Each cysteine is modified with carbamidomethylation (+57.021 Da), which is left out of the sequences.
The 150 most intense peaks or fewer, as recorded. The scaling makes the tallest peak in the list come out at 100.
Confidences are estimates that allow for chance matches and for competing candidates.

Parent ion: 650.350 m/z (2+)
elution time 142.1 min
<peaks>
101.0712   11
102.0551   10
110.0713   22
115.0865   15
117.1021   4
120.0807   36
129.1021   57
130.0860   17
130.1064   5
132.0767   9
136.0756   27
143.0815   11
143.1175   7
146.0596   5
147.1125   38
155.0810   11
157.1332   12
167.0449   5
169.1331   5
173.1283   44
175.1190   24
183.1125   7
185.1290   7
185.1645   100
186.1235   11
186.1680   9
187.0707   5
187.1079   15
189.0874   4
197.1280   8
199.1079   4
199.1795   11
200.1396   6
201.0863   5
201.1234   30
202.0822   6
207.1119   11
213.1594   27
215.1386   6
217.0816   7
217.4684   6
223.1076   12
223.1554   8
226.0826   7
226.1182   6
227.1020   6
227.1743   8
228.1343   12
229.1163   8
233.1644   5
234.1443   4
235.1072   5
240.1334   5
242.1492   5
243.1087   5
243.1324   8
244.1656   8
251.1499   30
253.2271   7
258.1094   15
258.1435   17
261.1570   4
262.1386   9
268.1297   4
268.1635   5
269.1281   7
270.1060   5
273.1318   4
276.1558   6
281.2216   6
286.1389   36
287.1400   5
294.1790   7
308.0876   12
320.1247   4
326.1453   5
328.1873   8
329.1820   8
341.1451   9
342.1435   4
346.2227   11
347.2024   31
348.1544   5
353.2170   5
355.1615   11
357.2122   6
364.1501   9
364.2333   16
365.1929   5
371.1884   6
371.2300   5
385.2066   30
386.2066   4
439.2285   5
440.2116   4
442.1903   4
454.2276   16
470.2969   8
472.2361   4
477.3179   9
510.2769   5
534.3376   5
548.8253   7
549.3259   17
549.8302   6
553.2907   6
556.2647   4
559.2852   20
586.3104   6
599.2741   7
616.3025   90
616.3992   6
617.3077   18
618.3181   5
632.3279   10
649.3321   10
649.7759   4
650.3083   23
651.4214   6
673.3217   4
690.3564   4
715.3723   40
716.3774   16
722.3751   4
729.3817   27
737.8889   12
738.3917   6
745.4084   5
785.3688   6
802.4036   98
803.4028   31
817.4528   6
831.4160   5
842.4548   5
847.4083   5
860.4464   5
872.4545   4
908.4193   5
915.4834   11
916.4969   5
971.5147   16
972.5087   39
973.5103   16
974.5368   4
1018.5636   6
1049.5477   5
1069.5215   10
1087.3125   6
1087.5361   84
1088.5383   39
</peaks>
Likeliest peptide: VIDGLSVGPDATR
Reliability: 0.99
Chemical formula: C55H94N16O20; Calculated mass: 1298.6830 Da; Matched intensity: 43%; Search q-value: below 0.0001; Protein match: Matrilin-1 (matn1, A5WWJ4); Taxon: Danio rerio; Residues the ladder does not order: V1-I2, P9-D10, A11-T12
Peaks accounted for: y1 = 175.1190 | y3 = 347.2024 | y5 = 559.2852 | y6 = 616.3025 | y7 = 715.3723 | y8 = 802.4036 | y9 = 915.4834 | y10 = 972.5087 | y11 = 1087.5361 | b2 = 213.1594 | b3 = 328.1873 | b4 = 385.2066 | y6-NH3 = 599.2741 | y8-NH3 = 785.3688 | y11-H2O = 1069.5215 | a2 = 185.1645 | a4 = 357.2122 | internal GLS-H2O = 240.1334 | internal GLS = 258.1435 | internal GPD = 270.1060 | internal IDG = 286.1389 | internal GPDA = 341.1451 | a2 isotope = 186.1680 | internal IDG isotope = 287.1400 | b4 isotope = 386.2066 | y6 isotope = 617.3077 | y7 isotope = 716.3774 | y8 isotope = 803.4028 | y10 isotope = 973.5103 | y11 isotope = 1088.5383

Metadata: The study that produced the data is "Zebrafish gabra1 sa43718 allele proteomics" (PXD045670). This one is from Danio rerio. Proteomics of whole brain homogenates from zebrafish larvae carrying the gabra1 sa43718 nonsense allele compared with wildtype siblings. Pools of nine brains per genotype with two biological replicates were analysed to find proteins with abnormal expression after loss of gabra1 function. Sample details: material: whole brain homogenate. Protein cleavage by trypsin. The mass spectrometer used for acquisition was Q Exactive.